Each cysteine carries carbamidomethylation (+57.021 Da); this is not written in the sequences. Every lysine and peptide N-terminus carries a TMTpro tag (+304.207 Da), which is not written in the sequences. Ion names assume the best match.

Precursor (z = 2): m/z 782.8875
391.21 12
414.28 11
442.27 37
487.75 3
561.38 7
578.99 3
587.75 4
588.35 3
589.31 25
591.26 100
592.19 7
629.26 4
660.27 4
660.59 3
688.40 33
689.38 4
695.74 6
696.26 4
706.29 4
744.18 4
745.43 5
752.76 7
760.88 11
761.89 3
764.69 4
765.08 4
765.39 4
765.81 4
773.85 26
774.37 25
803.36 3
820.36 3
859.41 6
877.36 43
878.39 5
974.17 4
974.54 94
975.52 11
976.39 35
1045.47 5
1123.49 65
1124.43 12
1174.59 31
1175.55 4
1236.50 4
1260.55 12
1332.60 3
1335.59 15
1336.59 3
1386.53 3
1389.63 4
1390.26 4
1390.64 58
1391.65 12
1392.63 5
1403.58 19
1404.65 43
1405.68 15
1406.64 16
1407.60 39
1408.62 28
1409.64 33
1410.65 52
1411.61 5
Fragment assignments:
ion	m/z
y3	391.21
a1	414.28
b1	442.27
a2	561.38
b2	589.31
y5	591.26
y5+i	592.19
b3	688.40
b3+i	689.38
y6	706.29
b4	745.43
p-18^2	773.85
y7-17	803.36
y7	820.36
y8	877.36
y8+i	878.39
b6	974.54
b6+i	975.52
y9	976.39
b7	1045.47
y10	1123.49
y10+i	1124.43
b8	1174.59
b8+i	1175.55
b10	1390.64
b10+i	1391.65
Matches:
- HFVGNDAETDR | 0.99
Molecular formula: C60[13C]7H102N18[15N]2O23 | Monoisotopic mass: 1563.7602 Da | Intensity explained: 61% | Bond coverage: 9 of 10 | From protein: Beta-glucosidase (KY5_2472c, A0A291Q6S7) | Taxon: Streptomyces formicae | Order not fixed by the main ion series: T9-D10

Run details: The sample analysed here came from Streptomyces formicae. Sample details: material: whole-cell biomass; medium: SFM agar; time: 5 days growth. Peptides were generated by digestion with trypsin. The measurements used Orbitrap Eclipse as the mass spectrometer and CID for fragmentation. Expect fragment mass errors of up to 0.5 m/z.